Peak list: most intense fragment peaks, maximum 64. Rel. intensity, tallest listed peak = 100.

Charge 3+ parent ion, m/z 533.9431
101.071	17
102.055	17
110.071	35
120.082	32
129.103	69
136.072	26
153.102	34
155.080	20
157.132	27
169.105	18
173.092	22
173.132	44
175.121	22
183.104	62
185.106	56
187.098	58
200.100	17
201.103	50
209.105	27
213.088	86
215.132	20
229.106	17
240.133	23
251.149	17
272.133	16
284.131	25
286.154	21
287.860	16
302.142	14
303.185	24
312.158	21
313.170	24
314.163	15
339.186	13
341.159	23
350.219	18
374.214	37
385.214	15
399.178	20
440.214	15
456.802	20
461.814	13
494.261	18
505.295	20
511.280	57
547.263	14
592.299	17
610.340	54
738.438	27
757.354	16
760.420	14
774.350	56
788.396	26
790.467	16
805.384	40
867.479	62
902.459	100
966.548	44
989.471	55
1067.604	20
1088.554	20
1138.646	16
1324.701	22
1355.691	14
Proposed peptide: VTVPDVSPGGGEAMRK (90%)
Theoretical neutral mass: 1598.8086 Da
Backbone bonds with an ion: 5 of 15
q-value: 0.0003
Protein: phosphoserine phosphatase (Cgl2522, Q8NMP4)
Taxon: Corynebacterium glutamicum
Precursor neutral mass: 1598.807 Da
Order not shown by the fragments: V1-D5, G9-E12, A13-K16
Ion assignments:
imm E	102.055
y1-18	129.103
a2	173.132
b5-18	494.261
y4	505.295
y8	805.384
y9	902.459
y10	989.471
y11	1088.554

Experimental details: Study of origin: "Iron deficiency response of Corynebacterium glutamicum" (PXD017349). The sample was prepared from Corynebacterium glutamicum ATCC 13032. Conditions of this sample: strain: ATCC 13032; genotype: wild type; material: cells; medium: glucose minimal medium; time: late exponential phase; treatment: regular iron; dose: 36 µM iron. Protease for the digest: trypsin. The instrument in this experiment was TripleTOF 6600.